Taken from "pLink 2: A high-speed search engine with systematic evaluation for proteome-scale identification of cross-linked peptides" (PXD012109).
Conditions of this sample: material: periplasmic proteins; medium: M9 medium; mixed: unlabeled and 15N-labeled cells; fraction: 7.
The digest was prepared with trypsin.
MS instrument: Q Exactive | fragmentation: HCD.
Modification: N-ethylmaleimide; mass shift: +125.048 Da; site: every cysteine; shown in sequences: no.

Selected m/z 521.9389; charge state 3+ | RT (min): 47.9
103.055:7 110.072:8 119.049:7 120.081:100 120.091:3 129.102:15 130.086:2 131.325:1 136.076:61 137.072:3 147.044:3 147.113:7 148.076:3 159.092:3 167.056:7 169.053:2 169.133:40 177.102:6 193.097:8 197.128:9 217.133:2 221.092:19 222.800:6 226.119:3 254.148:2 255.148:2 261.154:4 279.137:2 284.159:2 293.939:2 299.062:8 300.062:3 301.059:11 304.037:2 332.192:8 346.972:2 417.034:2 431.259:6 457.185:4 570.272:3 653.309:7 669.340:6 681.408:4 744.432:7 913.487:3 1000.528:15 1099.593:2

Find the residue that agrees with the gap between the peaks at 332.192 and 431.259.
Subtraction gives 99.067, which matches the residue mass of valine (V) (99.068).

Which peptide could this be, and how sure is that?
YGFPVSTMHIVANK 0.99

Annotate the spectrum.
147.113 (y1+ +K), 261.154 (y2+ +N), 332.192 (y3+ +A), 431.259 (y4+ +V), 681.408 (y6+ +HI), 913.487 (y8+ +TM), 1000.528 (y9+ +S), 1099.593 (y10+ +V), 221.092 (b2+ +YG), 129.102 (y1-H2O+), 130.086 (y1-NH3+), 193.097 (a2+), 169.133 (PV-CO internal), 197.128 (PV internal), 284.159 (PVS internal), 457.185 (STMH internal), 653.309 (PVSTMH internal), 110.072 (Imm-H), 120.081 (Imm-F), 136.076 (Imm-Y)

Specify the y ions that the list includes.
y1, y2, y3, y4, y6, y8, y9 and y10.